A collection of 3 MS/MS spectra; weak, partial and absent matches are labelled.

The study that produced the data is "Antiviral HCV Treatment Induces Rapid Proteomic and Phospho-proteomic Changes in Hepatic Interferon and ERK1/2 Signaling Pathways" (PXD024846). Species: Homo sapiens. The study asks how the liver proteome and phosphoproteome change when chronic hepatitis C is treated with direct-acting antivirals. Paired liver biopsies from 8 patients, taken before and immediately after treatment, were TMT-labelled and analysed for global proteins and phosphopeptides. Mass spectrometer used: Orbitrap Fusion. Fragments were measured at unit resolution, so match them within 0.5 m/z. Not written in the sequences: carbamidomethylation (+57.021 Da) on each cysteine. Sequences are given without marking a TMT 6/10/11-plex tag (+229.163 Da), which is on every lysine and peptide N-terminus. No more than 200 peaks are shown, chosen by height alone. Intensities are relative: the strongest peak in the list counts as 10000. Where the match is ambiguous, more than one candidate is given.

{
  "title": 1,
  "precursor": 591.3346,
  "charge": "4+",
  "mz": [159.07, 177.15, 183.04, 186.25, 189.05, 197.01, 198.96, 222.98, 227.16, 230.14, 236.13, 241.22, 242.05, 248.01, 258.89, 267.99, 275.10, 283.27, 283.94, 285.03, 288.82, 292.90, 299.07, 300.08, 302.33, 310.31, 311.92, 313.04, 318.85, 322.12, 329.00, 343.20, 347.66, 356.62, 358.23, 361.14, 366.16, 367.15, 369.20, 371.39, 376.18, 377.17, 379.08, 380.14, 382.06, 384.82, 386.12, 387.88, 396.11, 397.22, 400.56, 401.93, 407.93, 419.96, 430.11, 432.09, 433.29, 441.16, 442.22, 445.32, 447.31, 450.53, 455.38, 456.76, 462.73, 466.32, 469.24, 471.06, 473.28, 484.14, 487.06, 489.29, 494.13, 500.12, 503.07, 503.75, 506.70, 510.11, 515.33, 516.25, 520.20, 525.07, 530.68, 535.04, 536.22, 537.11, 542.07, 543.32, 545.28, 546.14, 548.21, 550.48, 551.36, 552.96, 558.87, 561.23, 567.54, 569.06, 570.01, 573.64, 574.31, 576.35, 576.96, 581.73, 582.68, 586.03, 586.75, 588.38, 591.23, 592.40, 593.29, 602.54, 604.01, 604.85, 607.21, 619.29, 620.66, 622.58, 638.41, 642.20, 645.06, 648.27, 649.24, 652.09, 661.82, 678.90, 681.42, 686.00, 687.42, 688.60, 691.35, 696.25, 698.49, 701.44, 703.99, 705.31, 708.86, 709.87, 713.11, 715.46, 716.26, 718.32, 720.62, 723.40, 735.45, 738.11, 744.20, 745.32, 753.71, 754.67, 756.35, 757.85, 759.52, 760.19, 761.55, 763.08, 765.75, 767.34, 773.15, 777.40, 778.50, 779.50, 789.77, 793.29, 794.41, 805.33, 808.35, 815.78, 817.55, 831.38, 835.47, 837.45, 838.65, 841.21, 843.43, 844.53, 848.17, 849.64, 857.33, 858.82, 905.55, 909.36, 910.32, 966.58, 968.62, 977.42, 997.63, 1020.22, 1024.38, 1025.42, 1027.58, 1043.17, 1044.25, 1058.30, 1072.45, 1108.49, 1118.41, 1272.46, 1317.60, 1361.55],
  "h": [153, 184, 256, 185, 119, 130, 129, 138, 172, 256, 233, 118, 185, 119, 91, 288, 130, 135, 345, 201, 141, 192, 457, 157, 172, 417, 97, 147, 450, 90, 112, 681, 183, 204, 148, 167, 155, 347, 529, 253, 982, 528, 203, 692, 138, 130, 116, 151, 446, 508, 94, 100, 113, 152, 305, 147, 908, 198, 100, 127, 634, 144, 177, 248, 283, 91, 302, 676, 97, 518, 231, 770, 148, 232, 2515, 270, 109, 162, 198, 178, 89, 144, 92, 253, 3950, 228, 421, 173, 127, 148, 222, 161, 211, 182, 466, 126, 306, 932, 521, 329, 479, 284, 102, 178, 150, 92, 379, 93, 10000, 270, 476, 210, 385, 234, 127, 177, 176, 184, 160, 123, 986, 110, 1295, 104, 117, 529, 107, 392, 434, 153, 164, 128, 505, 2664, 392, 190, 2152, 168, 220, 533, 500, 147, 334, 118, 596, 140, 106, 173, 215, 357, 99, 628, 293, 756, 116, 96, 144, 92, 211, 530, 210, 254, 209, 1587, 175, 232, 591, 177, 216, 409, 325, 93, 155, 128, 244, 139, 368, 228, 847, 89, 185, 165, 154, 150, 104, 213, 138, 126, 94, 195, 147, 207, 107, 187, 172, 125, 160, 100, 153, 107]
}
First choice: S[Phospho]PGPKPEGLLAQLCK (almost certain)
Mods: phosphorylation on S1
Chemical formula: C94[13C]12H180N22[15N]3O30PS
Species: Homo sapiens
Fragment assignments:
- y2+, 536.22
- b9++, 701.44
- b6-H3PO4++ or b5++, 503.07
- b10-H3PO4++, 708.86
- b11++, 793.29
- y3+, 649.24
- b8++, 645.06
- y1+, 376.18
- b12++, 857.33
- b10++, 757.85
- b12-H3PO4++, 808.35
- y4+, 777.40
- a1+, 369.20
- b1+, 397.22
- b2-H3PO4+, 396.11
- y5-NH3+, 831.38
- parent-H2O++++, 586.75
- y2+ isotope, 537.11
- y4+ isotope, 778.50
- b2+, 494.13
- b4+, 648.27

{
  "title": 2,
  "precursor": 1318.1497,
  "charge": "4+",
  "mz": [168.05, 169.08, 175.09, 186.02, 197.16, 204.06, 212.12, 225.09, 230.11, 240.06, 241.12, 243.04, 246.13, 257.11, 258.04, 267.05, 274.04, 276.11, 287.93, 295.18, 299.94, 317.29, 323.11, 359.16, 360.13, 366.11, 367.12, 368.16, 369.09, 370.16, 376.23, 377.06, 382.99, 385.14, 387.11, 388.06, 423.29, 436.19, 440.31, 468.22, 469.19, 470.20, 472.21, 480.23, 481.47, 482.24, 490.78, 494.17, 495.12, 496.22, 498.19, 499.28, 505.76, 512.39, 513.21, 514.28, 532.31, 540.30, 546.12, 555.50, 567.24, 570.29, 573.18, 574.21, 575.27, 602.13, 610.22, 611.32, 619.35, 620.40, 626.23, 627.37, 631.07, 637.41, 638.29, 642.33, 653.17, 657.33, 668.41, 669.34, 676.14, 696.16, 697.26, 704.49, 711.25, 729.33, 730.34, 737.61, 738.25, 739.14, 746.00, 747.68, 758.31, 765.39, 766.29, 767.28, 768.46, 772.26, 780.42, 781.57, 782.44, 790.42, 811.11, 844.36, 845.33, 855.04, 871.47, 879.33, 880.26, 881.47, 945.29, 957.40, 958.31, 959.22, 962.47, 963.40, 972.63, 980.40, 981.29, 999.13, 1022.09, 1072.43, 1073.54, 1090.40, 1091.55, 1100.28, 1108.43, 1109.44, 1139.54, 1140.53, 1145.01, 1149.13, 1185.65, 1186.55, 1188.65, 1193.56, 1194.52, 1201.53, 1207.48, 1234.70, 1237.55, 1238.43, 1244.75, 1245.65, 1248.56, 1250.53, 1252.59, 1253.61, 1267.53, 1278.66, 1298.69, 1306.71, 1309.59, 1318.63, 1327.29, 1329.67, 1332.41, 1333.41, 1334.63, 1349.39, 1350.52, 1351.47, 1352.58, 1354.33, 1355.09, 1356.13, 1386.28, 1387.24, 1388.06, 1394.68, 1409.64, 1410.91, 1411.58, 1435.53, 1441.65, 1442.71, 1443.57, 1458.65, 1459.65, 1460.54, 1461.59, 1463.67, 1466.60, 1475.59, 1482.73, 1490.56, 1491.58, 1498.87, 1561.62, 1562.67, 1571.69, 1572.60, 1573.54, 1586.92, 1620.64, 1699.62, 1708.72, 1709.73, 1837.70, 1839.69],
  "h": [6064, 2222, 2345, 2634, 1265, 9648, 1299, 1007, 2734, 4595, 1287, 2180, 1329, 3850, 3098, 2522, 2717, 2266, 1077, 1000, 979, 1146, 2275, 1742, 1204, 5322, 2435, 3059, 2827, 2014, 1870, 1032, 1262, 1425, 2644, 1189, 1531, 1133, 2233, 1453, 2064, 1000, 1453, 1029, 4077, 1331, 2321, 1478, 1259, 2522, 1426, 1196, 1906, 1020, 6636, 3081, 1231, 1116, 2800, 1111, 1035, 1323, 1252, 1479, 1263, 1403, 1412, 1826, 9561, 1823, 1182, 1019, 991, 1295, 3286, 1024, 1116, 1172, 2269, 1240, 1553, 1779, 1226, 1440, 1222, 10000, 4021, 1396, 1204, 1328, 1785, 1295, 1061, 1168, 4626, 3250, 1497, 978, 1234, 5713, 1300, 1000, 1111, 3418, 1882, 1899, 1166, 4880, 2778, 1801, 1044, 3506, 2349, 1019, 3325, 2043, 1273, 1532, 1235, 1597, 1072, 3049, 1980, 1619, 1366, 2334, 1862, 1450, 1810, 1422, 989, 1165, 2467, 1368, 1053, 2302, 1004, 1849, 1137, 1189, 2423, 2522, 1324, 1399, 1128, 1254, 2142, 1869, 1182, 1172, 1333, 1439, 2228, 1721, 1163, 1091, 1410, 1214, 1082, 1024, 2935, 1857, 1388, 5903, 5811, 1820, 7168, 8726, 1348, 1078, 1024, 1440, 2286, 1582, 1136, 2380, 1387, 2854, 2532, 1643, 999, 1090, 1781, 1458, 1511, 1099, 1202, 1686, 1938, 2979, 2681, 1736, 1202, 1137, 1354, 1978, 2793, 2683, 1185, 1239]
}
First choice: AS[Phospho]VAQLTQELGTAFFQQQQLPAAM[Oxidation]ADTFLEHLCLLDIDSEPVAAR (almost certain)
Mods: phosphorylation on S2 and oxidation on M24
Chemical formula: C226[13C]4H364N58[15N]O76PS2
Species: Homo sapiens
Fragment assignments:
- y7+, 729.33
- b9++, 619.35
- y25++, 1386.28
- y5+, 513.21
- b6+, 879.33
- b5+, 766.29
- y7+ isotope, 730.34
- y5++, 257.11
- y9+, 957.40
- y8+, 844.36
- b7-H2O+ or y26+++, 962.47
- b4+, 638.29
- y5+ isotope, 514.28
- y10+, 1072.43
- b10+, 1350.52
- y13+, 1458.65
- b6+ isotope, 880.26
- y14+, 1571.69
- y13+ isotope, 1459.65
- y5-NH3+, 496.22
- b9+, 1237.55
- y26++, 1442.71
- y9+ isotope, 958.31
- y1+, 175.09
- b10-H3PO4+, 1252.59
- b3-H3PO4+, 469.19
- y10+ isotope, 1073.54
- y8+ isotope, 845.33
- b10-H3PO4+ isotope, 1253.61
- b8+, 1108.43
- b10+ isotope, 1351.47
- b9-H3PO4+, 1139.54
- y14+ isotope, 1572.60
- b7+, 980.40
- b2+, 468.22
- b8+ isotope, 1109.44
- b9-H3PO4+ isotope, 1140.53
- y12+, 1298.69
- y2+, 246.13
- b27++, 1586.92
- y13-NH3+, 1441.65
- b4-H3PO4+, 540.30
- b3+, 567.24
- y6+, 642.33

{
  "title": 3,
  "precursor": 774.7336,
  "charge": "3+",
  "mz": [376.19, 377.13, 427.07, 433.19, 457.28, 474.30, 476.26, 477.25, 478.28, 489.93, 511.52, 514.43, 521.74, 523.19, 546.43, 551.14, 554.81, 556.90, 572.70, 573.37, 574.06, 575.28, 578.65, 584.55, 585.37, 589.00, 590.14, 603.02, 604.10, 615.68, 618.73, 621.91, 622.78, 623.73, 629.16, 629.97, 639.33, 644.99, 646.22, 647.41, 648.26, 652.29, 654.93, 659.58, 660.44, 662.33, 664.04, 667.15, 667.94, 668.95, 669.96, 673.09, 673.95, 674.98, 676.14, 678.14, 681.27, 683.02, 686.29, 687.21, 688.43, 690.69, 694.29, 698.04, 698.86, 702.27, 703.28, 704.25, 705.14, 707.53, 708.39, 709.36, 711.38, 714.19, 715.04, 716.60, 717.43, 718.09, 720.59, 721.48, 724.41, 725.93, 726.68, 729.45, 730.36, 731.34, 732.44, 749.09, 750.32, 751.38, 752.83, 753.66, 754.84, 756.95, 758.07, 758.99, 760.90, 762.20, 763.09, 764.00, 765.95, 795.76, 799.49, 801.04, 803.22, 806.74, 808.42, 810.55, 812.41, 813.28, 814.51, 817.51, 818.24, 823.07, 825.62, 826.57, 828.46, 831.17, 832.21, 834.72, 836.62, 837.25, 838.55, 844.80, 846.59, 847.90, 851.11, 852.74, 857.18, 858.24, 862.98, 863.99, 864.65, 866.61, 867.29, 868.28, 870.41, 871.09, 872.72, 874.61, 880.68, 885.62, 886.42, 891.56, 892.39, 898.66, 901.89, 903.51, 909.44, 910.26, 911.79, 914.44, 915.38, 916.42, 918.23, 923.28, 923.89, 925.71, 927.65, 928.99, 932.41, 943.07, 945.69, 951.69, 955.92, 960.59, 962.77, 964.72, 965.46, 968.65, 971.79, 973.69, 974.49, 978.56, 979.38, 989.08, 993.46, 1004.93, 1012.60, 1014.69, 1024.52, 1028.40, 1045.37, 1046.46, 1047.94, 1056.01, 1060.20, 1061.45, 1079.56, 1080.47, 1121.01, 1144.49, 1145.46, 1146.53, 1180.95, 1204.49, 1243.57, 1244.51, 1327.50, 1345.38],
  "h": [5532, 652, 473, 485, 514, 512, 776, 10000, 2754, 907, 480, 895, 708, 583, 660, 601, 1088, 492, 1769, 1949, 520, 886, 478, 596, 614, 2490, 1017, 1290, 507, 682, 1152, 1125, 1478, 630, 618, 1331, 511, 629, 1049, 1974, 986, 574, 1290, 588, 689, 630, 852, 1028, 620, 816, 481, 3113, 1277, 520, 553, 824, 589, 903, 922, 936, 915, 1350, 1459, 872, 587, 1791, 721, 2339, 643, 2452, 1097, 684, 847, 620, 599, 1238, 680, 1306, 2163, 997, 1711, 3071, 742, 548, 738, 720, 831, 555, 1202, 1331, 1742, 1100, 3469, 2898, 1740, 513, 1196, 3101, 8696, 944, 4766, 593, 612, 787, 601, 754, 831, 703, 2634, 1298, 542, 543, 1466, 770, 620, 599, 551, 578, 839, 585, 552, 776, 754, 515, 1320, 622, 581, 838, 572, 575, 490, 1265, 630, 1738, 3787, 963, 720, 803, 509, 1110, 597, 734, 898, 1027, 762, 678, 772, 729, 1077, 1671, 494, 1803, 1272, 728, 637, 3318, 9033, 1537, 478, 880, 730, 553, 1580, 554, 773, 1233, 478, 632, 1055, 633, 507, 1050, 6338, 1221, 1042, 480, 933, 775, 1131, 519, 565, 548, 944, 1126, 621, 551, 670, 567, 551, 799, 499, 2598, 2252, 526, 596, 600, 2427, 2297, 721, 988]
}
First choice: STGFET[Phospho]LVVTSEDGITK (about even); alternatively S[Phospho]TGFETLVVTSEDGITK (less likely); alternatively ST[Phospho]GFETLVVTSEDGITK (less likely)
The peaks do not settle the modification site.
Species: Homo sapiens
Fragment assignments (best match):
- y2+, 477.25
- b15++, 923.89
- y1+, 376.19
- b14++, 867.29
- b10++, 673.09
- y5+, 762.20
- y2+ isotope, 478.28
- b8+, 1144.49
- b9+, 1243.57
- b9+ isotope, 1244.51
- b8+ isotope, 1145.46
- y4+, 647.41
- b8++, 572.70
- b5+, 751.38
- y7+, 978.56
- b15-H3PO4++, 874.61
- y6+, 891.56
- y4+ isotope, 648.26
- b7+, 1045.37
- b6+, 932.41
- y1+ isotope, 377.13
- y8+, 1079.56